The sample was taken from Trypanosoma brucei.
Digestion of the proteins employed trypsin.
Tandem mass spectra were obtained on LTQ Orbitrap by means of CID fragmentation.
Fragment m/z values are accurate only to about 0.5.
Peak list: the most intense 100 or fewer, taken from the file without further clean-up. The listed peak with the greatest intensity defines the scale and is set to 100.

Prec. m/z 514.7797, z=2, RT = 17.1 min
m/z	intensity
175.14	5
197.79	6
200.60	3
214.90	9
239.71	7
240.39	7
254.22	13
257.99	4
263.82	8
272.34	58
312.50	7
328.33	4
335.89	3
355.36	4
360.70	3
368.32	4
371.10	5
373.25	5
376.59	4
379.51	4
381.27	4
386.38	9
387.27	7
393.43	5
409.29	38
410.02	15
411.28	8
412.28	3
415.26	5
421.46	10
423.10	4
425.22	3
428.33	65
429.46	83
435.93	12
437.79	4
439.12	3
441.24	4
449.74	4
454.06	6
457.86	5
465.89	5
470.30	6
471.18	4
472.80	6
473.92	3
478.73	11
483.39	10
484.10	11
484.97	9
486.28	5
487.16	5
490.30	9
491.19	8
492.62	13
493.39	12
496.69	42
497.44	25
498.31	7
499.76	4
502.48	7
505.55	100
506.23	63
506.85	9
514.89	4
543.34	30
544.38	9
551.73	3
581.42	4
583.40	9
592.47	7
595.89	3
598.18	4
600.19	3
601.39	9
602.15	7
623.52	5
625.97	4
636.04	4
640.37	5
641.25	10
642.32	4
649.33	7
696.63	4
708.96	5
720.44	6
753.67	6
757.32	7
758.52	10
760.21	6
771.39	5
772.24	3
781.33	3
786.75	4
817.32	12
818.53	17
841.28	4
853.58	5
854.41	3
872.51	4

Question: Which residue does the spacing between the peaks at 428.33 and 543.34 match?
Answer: Gap of 115.01 observed, consistent with residue mass 115.03 for aspartate (D).

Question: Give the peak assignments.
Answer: 175.14 y1 +R; 428.33 y3 +RP; 543.34 y4 +D; 771.39 y6 +ID; 386.38 y6++; 435.93 y7++ +V; 601.39 b6; 254.22 y2-H2O; 411.28 y3-NH3; 640.37 y5-H2O; 641.25 y5-NH3; 583.40 b6-H2O; 272.34 y2 or y4++; 505.55 parent-H2O++; 544.38 y4 isotope; 642.32 y5-NH3 isotope

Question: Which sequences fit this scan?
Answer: {"GTVIDDRPR": "99%"}

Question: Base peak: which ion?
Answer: The peak at m/z 505.55 comes from parent-H2O++, that is, the whole peptide after loss of water.

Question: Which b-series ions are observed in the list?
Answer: b6.

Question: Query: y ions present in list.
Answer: y1, y3, y4, y6 and y7.

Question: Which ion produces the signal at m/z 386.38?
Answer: Identity of m/z 386.38: y6++ - the last 6 residues (IDDRPR), charge 2+.